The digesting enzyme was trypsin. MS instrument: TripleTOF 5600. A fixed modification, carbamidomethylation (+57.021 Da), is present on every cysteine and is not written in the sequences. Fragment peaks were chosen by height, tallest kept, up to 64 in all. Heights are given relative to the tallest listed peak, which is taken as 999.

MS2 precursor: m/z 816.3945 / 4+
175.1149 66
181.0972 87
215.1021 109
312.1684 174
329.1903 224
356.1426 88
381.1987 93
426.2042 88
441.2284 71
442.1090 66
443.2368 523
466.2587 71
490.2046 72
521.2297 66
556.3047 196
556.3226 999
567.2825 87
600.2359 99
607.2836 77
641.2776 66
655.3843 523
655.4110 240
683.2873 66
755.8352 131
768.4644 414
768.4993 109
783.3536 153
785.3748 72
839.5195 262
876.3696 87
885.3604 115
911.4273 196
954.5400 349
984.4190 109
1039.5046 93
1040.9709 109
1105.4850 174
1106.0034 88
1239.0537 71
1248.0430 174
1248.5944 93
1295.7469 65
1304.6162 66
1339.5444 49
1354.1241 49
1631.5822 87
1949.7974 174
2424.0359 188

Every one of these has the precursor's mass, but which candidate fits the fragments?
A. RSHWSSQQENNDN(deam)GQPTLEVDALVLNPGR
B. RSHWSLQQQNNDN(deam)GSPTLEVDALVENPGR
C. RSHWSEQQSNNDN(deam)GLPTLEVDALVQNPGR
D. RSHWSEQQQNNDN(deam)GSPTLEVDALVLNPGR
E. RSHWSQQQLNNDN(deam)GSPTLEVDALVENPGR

Best fit: D
b and y ions matched: 17 for A, 5 for B, 6 for C, 21 for D and 4 for E.

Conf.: 0.85
Peaks accounted for:
y3: 329.1903
y4: 443.2368
y5: 556.3226
y6: 655.3843
y7: 768.4644
y8: 839.5195
y9: 954.5400
y12: 1295.7469
b3: 381.1987
b4: 567.2825
b6: 783.3536
b7: 911.4273
b10++: 641.2776
b12++: 755.8352
b15++: 885.3604
b17++: 984.4190
b18++: 1040.9709
b19++: 1105.4850
b21: 2424.0359
b22++: 1248.0430
b24++: 1354.1241
y3-NH3: 312.1684
y4-NH3: 426.2042
y20-H2O++: 1039.5046
b15-H2O++: 876.3696
b17-H2O: 1949.7974
b22-H2O++: 1239.0537
VD internal: 215.1021